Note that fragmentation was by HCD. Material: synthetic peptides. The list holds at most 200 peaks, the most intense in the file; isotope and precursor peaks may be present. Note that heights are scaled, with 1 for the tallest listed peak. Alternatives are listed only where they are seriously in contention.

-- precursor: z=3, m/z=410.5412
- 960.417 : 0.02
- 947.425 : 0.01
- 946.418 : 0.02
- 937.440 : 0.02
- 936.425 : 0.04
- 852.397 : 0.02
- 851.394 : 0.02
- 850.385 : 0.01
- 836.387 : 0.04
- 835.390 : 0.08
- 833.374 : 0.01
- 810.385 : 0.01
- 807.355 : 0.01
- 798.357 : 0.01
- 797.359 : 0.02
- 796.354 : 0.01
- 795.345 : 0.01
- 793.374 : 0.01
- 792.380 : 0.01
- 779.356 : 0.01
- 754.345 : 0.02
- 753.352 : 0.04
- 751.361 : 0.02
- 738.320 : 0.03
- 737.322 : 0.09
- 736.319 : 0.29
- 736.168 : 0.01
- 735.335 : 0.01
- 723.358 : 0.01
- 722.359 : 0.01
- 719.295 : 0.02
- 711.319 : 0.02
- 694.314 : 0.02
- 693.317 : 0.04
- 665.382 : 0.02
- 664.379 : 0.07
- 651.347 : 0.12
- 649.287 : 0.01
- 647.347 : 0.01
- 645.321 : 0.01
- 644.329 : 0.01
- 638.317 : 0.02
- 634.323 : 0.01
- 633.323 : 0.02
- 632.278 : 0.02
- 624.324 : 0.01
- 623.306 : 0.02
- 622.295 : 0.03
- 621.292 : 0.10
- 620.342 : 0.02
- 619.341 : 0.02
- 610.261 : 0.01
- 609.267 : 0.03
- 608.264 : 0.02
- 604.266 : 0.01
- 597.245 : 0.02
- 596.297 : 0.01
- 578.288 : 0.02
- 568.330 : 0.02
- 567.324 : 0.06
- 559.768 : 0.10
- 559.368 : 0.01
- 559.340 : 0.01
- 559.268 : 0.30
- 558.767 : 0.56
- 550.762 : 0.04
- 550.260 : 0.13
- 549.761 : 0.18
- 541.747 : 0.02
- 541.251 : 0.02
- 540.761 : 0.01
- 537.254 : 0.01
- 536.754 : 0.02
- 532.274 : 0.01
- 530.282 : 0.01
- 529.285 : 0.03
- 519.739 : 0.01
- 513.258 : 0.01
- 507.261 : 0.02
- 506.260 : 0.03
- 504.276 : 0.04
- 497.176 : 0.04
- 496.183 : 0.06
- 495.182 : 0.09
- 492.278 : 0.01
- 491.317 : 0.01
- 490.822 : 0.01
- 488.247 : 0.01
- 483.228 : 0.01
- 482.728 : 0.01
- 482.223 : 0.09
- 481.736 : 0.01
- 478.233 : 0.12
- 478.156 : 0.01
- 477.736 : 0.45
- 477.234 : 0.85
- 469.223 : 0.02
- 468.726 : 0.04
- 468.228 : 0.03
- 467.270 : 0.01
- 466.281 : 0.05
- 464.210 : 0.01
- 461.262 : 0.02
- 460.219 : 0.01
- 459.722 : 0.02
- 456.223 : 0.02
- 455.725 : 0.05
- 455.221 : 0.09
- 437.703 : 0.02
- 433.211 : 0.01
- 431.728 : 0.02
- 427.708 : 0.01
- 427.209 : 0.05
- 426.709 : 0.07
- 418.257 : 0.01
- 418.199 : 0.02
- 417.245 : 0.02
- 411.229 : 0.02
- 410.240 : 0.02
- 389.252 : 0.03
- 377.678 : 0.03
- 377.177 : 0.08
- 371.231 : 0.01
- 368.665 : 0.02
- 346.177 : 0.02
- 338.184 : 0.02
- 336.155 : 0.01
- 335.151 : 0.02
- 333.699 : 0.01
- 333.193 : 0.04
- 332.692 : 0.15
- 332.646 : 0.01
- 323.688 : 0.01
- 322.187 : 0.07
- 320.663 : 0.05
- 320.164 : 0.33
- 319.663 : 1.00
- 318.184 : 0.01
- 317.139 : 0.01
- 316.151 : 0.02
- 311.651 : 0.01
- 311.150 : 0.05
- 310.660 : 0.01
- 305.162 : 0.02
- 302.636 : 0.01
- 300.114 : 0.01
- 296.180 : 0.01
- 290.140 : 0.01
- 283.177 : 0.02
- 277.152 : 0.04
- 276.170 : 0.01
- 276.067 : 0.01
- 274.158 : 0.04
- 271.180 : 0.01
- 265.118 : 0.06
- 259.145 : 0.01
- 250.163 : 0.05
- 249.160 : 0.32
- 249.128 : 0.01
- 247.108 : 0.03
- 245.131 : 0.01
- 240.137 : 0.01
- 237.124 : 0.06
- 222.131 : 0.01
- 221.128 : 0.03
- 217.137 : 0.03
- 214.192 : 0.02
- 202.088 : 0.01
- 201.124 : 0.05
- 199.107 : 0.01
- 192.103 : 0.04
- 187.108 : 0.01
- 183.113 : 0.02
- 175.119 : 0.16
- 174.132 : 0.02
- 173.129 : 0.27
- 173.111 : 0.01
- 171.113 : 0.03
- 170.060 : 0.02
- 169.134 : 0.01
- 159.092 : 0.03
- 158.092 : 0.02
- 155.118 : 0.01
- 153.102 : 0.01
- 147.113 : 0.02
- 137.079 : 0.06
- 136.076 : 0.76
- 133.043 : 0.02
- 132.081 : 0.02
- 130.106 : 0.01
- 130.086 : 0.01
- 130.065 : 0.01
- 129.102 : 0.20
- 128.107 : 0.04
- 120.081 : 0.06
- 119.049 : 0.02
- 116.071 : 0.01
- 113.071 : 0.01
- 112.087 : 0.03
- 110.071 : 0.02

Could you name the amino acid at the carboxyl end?
R, that is, arginine.

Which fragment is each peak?
112.087,R-NH3 immonium
120.081,F immonium
133.043,C(cam) immonium
136.076,Y immonium
137.079,Y immonium M+1
158.092,y1-NH3
173.129,internal TV-CO
174.132,internal TV-CO M+1
175.119,y1
183.113,internal TV-H2O
201.124,internal TV
237.124,internal YT-CO
247.108,internal YT-H2O
249.160,a2
250.163,a2 M+1
259.145,b2-H2O
265.118,internal YT
276.067,internal DC(cam)
277.152,b2
305.162,y2-NH3
311.150,y4-NH3²⁺
311.651,y4-NH3²⁺ M+1
316.151,internal TVD
317.139,internal C(cam)R
319.663,y4²⁺
320.164,y4²⁺ M+1
320.663,y4²⁺ M+2
322.187,y2
368.665,y5-NH3²⁺
377.177,y5²⁺
377.678,y5²⁺ M+1
418.199,y6-NH3²⁺
426.709,y6²⁺
427.209,y6²⁺ M+1
427.708,y6²⁺ M+2
461.262,y3-NH3
464.210,internal C(cam)RF
468.228,y7-H2O²⁺
468.726,y7-NH3²⁺
469.223,y7-NH3²⁺ M+1
477.234,y7²⁺
477.736,y7²⁺ M+1
478.233,y7²⁺ M+2
519.739,b8-NH3²⁺
549.761,y8-H2O²⁺
550.260,y8-H2O²⁺ M+1
550.762,y8-H2O²⁺ M+2
558.767,y8²⁺
559.268,y8²⁺ M+1
559.768,y8²⁺ M+2
621.292,y4-NH3
622.295,y4-NH3 M+1
638.317,y4
735.335,y5-H2O
736.319,y5-NH3
737.322,y5-NH3 M+1
738.320,y5-NH3 M+2
753.352,y5
835.390,y6-NH3
836.387,y6-NH3 M+1

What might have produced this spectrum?
LYTVDC(cam)RFR
Posterior probability: 99%
Probable co-eluting peptide: TFKEIIC(cam)C(cam)R, 3+, precursor 409.54. Ions: y2 335.151, y3 495.182, b4 506.260, y4 608.264, b5 619.341, y6 850.385